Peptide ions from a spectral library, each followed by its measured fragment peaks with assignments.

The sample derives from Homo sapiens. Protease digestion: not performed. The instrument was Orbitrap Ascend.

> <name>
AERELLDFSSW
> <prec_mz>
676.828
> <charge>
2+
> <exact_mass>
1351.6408
mass, abundance, Annotation
111.044, 134, 
113.060, 68, 
117.091, 35, 
120.081, 130, Imm-F
125.060, 37, 
129.103, 47, 
131.070, 66, 
133.086, 1000, 
136.076, 173, 
137.060, 148, 
139.076, 31, 
146.060, 60, 
151.097, 35, 
153.055, 54, 
153.091, 30, 
155.071, 102, 
159.092, 216, Imm-W
175.097, 56, 
177.112, 243, 
181.087, 34, 
181.097, 35, 
188.071, 786, 
195.123, 93, 
199.096, 90, 
201.088, 33, b2
205.097, 324, y1
231.098, 88, 
239.149, 135, 
241.082, 35, 
243.123, 96, 
259.123, 71, 
283.176, 104, 
287.149, 71, 
292.129, 355, y2
315.145, 91, 
316.130, 61, 
327.201, 61, 
331.176, 64, 
357.190, 39, b3
371.227, 33, 
372.202, 41, 
375.202, 75, 
419.228, 42, 
711.423, 31, 
712.401, 196, b6
725.361, 59, 
762.441, 53, 
802.878, 39, 
827.427, 501, b7
839.452, 104, 
857.462, 55, 
974.498, 225, b8
1002.511, 51, 
1019.710, 39, 
1020.529, 46, 
1033.530, 58, a9
1043.517, 135, b9-H2O
1061.529, 330, b9
1094.594, 54, 
1108.602, 55, 
1120.573, 110, a10
1130.550, 112, b10-H2O
1148.558, 360, b10
1352.709, 105, 
Probability correct: 0.99

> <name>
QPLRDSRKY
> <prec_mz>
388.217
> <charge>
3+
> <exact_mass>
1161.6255
mass, abundance, Annotation
110.071, 21, 
111.044, 48, 
119.049, 30, 
129.055, 53, 
129.102, 179, 
136.076, 286, Imm-Y
152.057, 22, 
165.055, 34, 
175.119, 51, 
181.098, 27, 
181.491, 23, 
182.082, 37, y1
198.033, 27, 
199.963, 21, 
208.108, 52, b2-H2O
209.093, 30, b2-NH3
226.604, 24, 
266.219, 23, 
268.645, 29, y4-NH3²⁺
277.159, 100, y4²⁺
285.010, 58, 
285.495, 13, 
296.664, 42, b5-H2O²⁺
322.186, 45, 
355.070, 287, 
370.200, 35, 
371.102, 28, 
376.212, 44, 
390.246, 39, 
404.208, 45, y6-NH3²⁺
412.724, 31, y6²⁺
418.724, 28, b7-NH3²⁺
427.731, 72, 
439.503, 32, 
461.746, 339, 
469.265, 32, y7²⁺
478.275, 33, b4-NH3
483.270, 21, 
517.793, 55, y8²⁺
518.289, 527, 
521.318, 46, 
553.310, 52, y4
570.724, 27, 
593.301, 174, b5-NH3
624.578, 32, 
658.863, 32, 
668.337, 42, y5
692.184, 31, 
722.733, 30, 
853.468, 146, b7
963.549, 224, b8-H2O
964.533, 148, b8-NH3
981.559, 610, b8
982.546, 230, 
1081.384, 39, 
1127.598, 298, 
1144.622, 1000, 
1145.608, 195, 
Probability correct: 0.99

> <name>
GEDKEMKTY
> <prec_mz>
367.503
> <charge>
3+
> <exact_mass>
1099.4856
mass, abundance, Annotation
110.072, 26, 
119.049, 29, 
123.044, 22, 
129.102, 1000, 
130.086, 22, 
136.076, 281, Imm-Y
141.066, 227, 
159.077, 150, a2
165.055, 115, 
167.118, 34, 
170.045, 21, 
182.081, 142, y1
184.109, 27, 
185.129, 20, 
187.072, 39, b2
195.113, 33, 
198.124, 29, 
208.108, 33, 
209.092, 72, 
216.135, 48, 
226.119, 160, 
230.150, 34, 
237.123, 25, 
240.134, 49, 
243.175, 23, 
244.129, 70, 
244.166, 21, 
247.071, 92, 
260.143, 61, 
261.156, 40, 
265.118, 53, y2-H2O
283.129, 85, y2
310.177, 41, 
337.152, 24, 
341.711, 24, 
355.162, 42, EDK-H2O internal
361.193, 21, MKT internal
369.177, 36, 
373.173, 42, EDK internal
389.186, 40, KEM internal
391.680, 33, 
397.209, 24, 
411.224, 104, y3
413.691, 23, 
422.698, 25, 
449.204, 29, y7-NH3²⁺
454.213, 21, 
457.718, 41, y7²⁺
466.191, 32, 
472.223, 29, 
483.220, 68, 
484.206, 50, 
485.239, 56, 
490.233, 52, EMKT internal
504.218, 26, 
513.234, 33, y8-H2O²⁺
542.265, 65, y4
551.281, 24, 
559.237, 19, b5
615.244, 25, 
653.296, 30, y5-H2O
671.307, 40, y5
760.433, 24, 
917.298, 21, 
Probability correct: 0.99

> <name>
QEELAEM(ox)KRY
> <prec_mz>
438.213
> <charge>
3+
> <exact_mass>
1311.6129
mass, abundance, Annotation
110.071, 145, 
120.081, 89, 
122.081, 130, 
124.039, 109, 
129.066, 108, 
129.102, 535, 
135.034, 121, 
136.076, 347, Imm-Y
141.066, 305, 
155.082, 169, 
159.076, 293, 
167.082, 167, 
173.092, 517, 
173.129, 249, 
182.082, 162, y1
184.074, 106, 
187.072, 216, 
195.077, 229, 
197.128, 117, 
201.088, 313, 
212.103, 162, 
213.087, 108, 
240.099, 173, b2-H2O
241.083, 263, b2-NH3
275.161, 210, y4-CH4SO²⁺
279.123, 152, 
284.123, 103, 
297.133, 397, 
307.161, 214, y4²⁺
329.199, 125, 
330.677, 138, 
338.183, 194, y2
362.676, 155, y5-H2O²⁺
369.140, 129, b3-H2O
374.241, 171, 
402.191, 105, 
420.167, 125, 
420.199, 268, 
420.237, 104, 
428.707, 109, 
454.230, 98, 
459.292, 294, 
466.280, 154, y3
475.288, 548, 
482.225, 263, b4-H2O
504.256, 151, 
519.259, 168, y8-H2O²⁺
528.262, 101, y8²⁺
537.764, 185, 
549.315, 370, y4-CH4SO
562.275, 323, 
574.357, 168, 
613.312, 145, y4
619.294, 729, 
675.406, 542, 
678.358, 301, y5-CH4SO
690.332, 1000, 
742.352, 109, y5
749.395, 584, y6-CH4SO
813.391, 641, y6
838.473, 374, 
973.513, 291, 
1084.543, 201, 
1230.613, 620, 
Probability correct: 0.99

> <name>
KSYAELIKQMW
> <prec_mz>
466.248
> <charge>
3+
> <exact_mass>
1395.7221
mass, abundance, Annotation
111.044, 89, 
113.060, 79, 
120.081, 256, 
129.102, 333, 
133.086, 979, 
135.081, 54, 
137.060, 112, 
146.060, 72, 
153.055, 52, 
155.070, 113, 
159.092, 322, Imm-W
163.112, 119, 
177.112, 318, 
184.074, 90, 
184.133, 334, 
188.071, 1000, 
195.123, 155, 
199.097, 100, 
199.181, 50, 
205.097, 207, y1
221.139, 46, 
239.149, 166, 
243.122, 89, 
259.123, 74, 
261.133, 72, 
271.144, 152, 
283.176, 124, 
287.149, 88, 
327.202, 115, 
331.175, 86, 
367.269, 72, 
371.228, 144, 
375.201, 81, 
388.201, 68, KQM internal
407.159, 399, 
415.256, 85, 
431.169, 50, 
450.235, 74, b4
524.292, 65, 
531.307, 62, b9²⁺
558.825, 78, 
561.266, 48, b5-H2O
564.813, 52, 
579.277, 234, b5
592.292, 183, y4
617.333, 46, 
621.362, 56, 
627.926, 44, 
644.395, 44, 
664.364, 60, a6
692.360, 289, b6
701.410, 54, 
705.378, 118, y5
743.349, 69, 
788.434, 54, b7-NH3
805.451, 197, b7
806.444, 60, 
845.146, 48, 
915.493, 60, 
931.495, 438, 
933.528, 62, b8
946.302, 55, 
1009.065, 59, 
1043.588, 141, b9-H2O
Probability correct: 0.99

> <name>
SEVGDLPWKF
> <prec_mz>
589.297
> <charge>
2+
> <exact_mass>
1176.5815
mass, abundance, Annotation
111.044, 151, 
113.060, 55, 
120.081, 765, Imm-F
129.102, 70, 
133.086, 603, 
135.036, 42, 
136.076, 230, 
137.060, 84, 
155.070, 137, 
159.092, 62, Imm-W
165.055, 65, 
166.086, 109, y1
171.077, 62, 
177.112, 184, 
182.081, 160, 
188.071, 44, 
189.087, 258, a2
195.123, 89, 
199.096, 119, 
213.088, 42, 
217.082, 294, b2
231.098, 44, 
239.149, 91, 
243.123, 93, 
245.077, 62, 
251.103, 60, 
283.175, 63, 
284.139, 63, 
287.149, 75, 
294.182, 43, y2
326.171, 44, DLP internal
327.201, 71, 
329.150, 272, 
331.176, 51, 
338.183, 57, 
371.229, 47, 
403.246, 62, 
412.235, 66, PWK internal
489.201, 40, 
564.353, 78, 
565.280, 82, 
577.314, 130, y4
677.432, 123, 
688.419, 43, 
690.399, 49, y5
732.383, 396, 
750.395, 273, 
788.478, 46, 
806.478, 97, 
813.435, 93, 
821.466, 601, 
835.416, 40, 
849.465, 740, 
862.446, 206, y7
865.498, 56, 
919.559, 87, 
960.505, 141, 
961.511, 309, y8
968.537, 164, 
976.564, 52, 
996.531, 294, 
1019.247, 41, 
1158.625, 96, 
1177.666, 1000, 
Probability correct: 0.99